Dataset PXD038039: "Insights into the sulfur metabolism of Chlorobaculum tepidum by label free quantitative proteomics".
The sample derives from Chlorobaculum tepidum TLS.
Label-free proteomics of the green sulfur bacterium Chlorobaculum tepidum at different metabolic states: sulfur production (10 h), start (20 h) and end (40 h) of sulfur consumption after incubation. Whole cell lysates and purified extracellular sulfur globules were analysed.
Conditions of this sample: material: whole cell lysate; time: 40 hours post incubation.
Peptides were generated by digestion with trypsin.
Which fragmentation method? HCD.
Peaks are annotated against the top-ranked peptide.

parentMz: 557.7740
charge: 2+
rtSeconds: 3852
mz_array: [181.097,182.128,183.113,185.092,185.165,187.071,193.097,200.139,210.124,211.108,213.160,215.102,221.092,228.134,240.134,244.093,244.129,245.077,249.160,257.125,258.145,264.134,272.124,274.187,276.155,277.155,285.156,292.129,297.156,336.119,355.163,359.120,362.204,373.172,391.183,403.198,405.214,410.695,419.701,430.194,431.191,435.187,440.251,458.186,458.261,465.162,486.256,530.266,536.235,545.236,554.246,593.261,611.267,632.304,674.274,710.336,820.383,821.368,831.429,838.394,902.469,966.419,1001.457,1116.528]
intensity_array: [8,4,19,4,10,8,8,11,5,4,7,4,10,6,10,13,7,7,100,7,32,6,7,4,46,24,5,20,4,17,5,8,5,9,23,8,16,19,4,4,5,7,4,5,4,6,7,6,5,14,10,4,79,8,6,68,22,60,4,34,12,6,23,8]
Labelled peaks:
mz,ion
276.155,y2
391.183,y3
554.246,y4
611.267,y5
710.336,y6
838.394,y7
419.701,y7++
1001.457,y8
277.155,b2
405.214,b3
258.145,y2-H2O
373.172,y3-H2O
536.235,y4-H2O
593.261,y5-H2O
820.383,y7-H2O
410.695,y7-H2O++
249.160,a2
193.097,int GY-CO
200.139,int QV-CO
221.092,int GY
228.134,int QV
245.077,int DE
264.134,int YQ-CO
285.156,int QVG
292.129,int YQ
336.119,int GYD
435.187,int VGYD
465.162,int GYDE
ID: LYQVGYDEK (99%)
Modifications: none; Molecular formula: C51H75N11O17; Calculated monoisotopic mass: 1113.5342 Da; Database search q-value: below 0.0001; Protein match: ResB-like domain-containing protein (CT1560, Q8KC66); Organism: Chlorobaculum tepidum; Observed mass: 1113.533 Da